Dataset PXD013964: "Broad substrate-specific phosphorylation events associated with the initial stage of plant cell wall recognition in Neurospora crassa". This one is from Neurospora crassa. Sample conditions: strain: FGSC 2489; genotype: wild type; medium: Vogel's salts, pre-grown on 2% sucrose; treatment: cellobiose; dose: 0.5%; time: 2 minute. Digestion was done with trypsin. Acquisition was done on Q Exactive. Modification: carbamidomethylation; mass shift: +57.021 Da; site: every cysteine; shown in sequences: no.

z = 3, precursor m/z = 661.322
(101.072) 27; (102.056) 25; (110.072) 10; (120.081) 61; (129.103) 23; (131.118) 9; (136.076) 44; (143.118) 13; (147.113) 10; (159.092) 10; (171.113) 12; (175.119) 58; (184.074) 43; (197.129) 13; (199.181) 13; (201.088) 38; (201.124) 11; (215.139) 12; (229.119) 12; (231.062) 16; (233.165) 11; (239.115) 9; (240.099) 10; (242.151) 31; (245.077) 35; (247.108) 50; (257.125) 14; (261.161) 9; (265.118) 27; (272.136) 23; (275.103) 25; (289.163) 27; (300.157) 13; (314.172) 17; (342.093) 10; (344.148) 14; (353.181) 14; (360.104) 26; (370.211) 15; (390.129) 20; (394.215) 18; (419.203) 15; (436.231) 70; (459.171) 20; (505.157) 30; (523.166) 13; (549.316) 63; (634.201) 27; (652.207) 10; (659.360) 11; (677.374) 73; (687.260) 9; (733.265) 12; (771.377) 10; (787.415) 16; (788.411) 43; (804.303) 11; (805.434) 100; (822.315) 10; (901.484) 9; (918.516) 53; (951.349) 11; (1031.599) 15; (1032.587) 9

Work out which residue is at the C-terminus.
Arginine, symbol R.

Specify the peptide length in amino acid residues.
Residue count: 16.

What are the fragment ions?
101.07 Imm-Q
102.06 a1
120.08 Imm-F
136.08 Imm-Y
143.12 VA-CO internal
171.11 VA internal
175.12 y1
201.09 AE internal
201.12 EV-CO internal
229.12 EV internal
231.06 DD internal
233.17 LF-CO internal
242.15 LQ internal
245.08 DE internal
257.13 QQ internal
261.16 LF internal
265.12 a2
272.14 y2-NH3
275.10 b2-H2O
289.16 y2
300.16 EVA internal
314.17 AEI internal
342.09 DDE-H2O internal
344.15 DEV internal
360.10 DDE internal
370.21 LQQ internal
390.13 b3-H2O
419.20 y3-NH3
436.23 y3
459.17 DDEV internal
505.16 b4-H2O
523.17 b4
549.32 y4
634.20 b5-H2O
652.21 b5
677.37 y5
733.27 b6-H2O
788.41 y6-NH3
804.30 b7-H2O
805.43 y6
822.32 b7
901.48 y7-NH3
918.52 y7
951.35 b8
1031.60 y8

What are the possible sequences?
EYDDEVAEILQQLFNR
Chance of being right: 99%

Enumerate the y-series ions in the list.
y1, y2, y3, y4, y5, y6, y7 and y8.

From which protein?
Glycogen debranching enzyme (NCU00743, Q7SED5), residues 432 to 447.